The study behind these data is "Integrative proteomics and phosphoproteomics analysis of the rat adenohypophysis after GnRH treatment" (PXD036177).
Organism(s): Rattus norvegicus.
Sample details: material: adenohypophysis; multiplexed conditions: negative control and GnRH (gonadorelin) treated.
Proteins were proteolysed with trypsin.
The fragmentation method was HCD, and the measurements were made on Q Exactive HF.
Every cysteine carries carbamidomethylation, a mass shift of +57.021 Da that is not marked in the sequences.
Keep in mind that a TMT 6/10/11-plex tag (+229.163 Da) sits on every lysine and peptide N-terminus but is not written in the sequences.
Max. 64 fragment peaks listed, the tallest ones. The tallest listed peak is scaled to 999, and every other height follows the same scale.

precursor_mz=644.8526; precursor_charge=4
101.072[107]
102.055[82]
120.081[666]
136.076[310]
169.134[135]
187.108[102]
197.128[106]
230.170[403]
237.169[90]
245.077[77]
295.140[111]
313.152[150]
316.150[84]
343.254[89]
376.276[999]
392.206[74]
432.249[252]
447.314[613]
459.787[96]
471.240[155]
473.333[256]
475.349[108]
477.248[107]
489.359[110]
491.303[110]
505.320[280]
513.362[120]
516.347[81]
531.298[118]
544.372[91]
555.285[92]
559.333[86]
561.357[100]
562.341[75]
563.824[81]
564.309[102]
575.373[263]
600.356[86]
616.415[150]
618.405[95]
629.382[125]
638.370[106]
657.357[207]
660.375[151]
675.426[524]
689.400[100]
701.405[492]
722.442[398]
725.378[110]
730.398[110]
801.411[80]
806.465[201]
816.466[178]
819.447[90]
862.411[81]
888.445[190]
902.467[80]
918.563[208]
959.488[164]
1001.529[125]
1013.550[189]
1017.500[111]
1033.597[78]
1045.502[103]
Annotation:
- y1, 376.28
- y2, 447.31
- y3, 575.37
- y4, 722.44
- y6, 918.56
- y6++, 459.79
- y7, 1033.60
- b2, 432.25
- b4, 657.36
- b6, 801.41
- b7, 902.47
- b8, 959.49
- internal PQS-H2O, 295.14
- internal PQS, 313.15
- internal SVE, 316.15
- imm. Q, 101.07
- imm. E, 102.06
- imm. F, 120.08
- whole tag, 230.17
Rank 1: AMPQSGTGVSVEAVDPVFQAK - 0.99
Chemical formula: C108[13C]8H188N26[15N]2O35S
Theoretical neutral mass: 2575.3722 Da
Precursor mass error: +3.5 ppm
Share of listed intensity explained: 44%
Bonds covered: 11 of 20
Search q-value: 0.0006
Neutral mass: 2575.381 Da
Cleavage: one end was not made by the enzyme
Stretches of unproven order: A1-M2, P3-Q4, S5-G6, V9-V14, P16-V17